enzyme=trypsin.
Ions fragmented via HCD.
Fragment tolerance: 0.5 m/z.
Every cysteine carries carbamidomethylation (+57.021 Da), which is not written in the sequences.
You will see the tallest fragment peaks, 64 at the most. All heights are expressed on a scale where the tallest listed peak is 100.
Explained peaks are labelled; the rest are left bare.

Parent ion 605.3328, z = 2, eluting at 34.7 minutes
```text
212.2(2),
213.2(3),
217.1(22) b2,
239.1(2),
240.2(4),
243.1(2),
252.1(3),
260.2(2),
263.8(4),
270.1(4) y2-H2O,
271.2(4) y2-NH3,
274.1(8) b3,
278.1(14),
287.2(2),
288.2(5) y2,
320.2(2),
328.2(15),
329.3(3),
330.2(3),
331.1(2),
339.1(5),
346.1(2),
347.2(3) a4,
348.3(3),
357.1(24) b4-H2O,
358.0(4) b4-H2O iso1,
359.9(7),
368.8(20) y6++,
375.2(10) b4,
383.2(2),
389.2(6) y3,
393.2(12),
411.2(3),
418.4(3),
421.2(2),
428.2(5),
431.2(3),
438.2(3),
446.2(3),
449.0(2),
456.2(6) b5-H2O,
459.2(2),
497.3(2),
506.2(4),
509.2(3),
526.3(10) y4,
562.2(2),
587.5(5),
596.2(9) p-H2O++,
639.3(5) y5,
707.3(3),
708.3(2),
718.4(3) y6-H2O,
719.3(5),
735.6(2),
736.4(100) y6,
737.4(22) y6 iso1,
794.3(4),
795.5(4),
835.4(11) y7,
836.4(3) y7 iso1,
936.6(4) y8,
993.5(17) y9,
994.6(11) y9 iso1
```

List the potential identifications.
SEGTVPLHTLR
Probability: 99%

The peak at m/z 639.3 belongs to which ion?
Peak m/z 639.3 -> y5: the last 5 residues (LHTLR), charge 1+.

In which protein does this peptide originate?
Small ribosomal subunit protein uS3 (rpsC, P21465), residues 168 to 178.